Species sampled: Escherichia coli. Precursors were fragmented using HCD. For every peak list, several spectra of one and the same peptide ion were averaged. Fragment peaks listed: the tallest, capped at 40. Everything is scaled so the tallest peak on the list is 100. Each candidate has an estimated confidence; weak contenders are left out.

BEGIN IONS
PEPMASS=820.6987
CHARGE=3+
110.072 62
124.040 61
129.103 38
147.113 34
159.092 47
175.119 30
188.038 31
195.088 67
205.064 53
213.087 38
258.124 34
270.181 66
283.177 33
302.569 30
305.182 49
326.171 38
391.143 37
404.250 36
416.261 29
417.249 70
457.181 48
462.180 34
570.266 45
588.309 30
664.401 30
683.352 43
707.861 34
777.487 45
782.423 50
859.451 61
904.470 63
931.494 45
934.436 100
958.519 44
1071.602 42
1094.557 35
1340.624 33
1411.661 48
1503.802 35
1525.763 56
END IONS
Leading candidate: GM[+15.9949]WAMPDLMADMYSQKGDQLR
Conf.: 99%
Next best: none
Formula: C104H162N28O33S4; Theoretical neutral mass: 2459.0742 Da; Share of listed intensity explained: 31%; Order taken from the database: G1-M2, P6-M9, D11-M12, S14-K16, G17-D18, Q19-L20
Fragment assignments: 159.092 = imm(W); 175.119 = y1; 205.064 = b2; 326.171 = int. PDL; 391.143 = b3; 416.261 = y3; 462.180 = b4; 588.309 = y5; 931.494 = y8; 934.436 = y16++; 1094.557 = y9; 1340.624 = y11; 1411.661 = y12